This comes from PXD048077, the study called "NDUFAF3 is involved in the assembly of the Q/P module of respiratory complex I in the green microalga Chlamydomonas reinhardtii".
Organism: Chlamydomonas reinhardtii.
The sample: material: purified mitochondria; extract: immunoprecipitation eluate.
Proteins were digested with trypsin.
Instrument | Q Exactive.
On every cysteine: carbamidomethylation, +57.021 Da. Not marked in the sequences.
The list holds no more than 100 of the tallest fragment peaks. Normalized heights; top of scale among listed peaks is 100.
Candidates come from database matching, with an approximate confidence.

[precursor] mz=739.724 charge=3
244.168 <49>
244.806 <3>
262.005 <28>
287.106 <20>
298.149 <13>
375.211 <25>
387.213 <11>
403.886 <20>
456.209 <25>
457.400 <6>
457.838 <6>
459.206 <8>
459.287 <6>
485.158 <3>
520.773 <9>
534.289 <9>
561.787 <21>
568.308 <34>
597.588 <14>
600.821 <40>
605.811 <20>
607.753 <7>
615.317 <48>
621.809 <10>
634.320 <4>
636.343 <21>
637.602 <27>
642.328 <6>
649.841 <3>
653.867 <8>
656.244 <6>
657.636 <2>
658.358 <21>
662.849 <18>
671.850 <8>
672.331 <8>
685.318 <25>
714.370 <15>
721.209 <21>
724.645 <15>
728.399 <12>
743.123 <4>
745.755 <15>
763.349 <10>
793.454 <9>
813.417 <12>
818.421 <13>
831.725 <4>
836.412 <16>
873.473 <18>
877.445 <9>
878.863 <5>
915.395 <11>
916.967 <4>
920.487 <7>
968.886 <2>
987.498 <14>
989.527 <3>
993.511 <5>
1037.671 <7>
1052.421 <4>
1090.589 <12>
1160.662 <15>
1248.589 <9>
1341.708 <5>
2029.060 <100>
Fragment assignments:
- y2, 244.168
- y3, 375.211
- int. PVSDG, 456.209
- b13-H2O^2+, 605.811
- y6, 634.320
- b14-NH3^2+, 662.849
- y14-H2O^2+, 714.370
- y17^2+, 873.473
- y18^2+, 916.967
- b20^2+, 987.498
- y9, 989.527
- y10, 1090.589
- b14, 1341.708
- y20, 2029.060
Assignment: STPVSDGKQGVATLLETTGMPK, 0.90
Modified residues: none
Theoretical neutral mass: 2216.1358 Da
Explained intensity: 32%
Protein's organism: Chlamydomonas reinhardtii